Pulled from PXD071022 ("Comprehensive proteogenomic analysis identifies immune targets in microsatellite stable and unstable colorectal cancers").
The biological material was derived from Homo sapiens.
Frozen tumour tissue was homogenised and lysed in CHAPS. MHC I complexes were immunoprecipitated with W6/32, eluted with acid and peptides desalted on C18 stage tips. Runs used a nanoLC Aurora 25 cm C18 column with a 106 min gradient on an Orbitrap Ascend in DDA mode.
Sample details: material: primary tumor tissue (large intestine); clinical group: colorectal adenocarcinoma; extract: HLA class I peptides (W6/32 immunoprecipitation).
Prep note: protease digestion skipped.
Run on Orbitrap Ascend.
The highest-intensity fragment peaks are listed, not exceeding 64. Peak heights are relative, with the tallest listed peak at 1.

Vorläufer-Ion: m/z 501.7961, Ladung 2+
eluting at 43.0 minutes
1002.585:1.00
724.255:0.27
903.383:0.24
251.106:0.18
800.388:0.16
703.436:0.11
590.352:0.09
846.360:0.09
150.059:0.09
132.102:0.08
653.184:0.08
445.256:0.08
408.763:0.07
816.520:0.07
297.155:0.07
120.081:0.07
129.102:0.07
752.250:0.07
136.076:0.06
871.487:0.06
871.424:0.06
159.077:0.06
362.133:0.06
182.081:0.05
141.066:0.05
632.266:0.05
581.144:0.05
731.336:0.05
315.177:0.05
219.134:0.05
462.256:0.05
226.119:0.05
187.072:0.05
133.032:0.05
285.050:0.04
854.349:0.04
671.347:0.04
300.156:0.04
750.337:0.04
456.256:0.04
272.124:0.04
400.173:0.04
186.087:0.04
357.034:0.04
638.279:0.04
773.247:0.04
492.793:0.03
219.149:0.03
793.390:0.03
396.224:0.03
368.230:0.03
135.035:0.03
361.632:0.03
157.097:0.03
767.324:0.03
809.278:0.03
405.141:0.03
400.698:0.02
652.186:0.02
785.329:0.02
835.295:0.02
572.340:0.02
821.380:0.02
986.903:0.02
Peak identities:
132.102 → y(1)
462.256 → y(4)
590.352 → y(5)
703.436 → y(6)
816.520 → y(7)
408.763 → y(7)++
187.072 → b(2)
300.156 → b(3)
871.487 → b(8)
572.340 → y(5)-H2O
159.077 → a(2)
492.793 → prec-H2O++
1002.585 → prec
Proposed peptide: GELLKKSDL (confidence 99%)
Intensity explained: 37% | Backbone bonds with an ion: 5 of 8 | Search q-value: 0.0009 | Taxon: Homo sapiens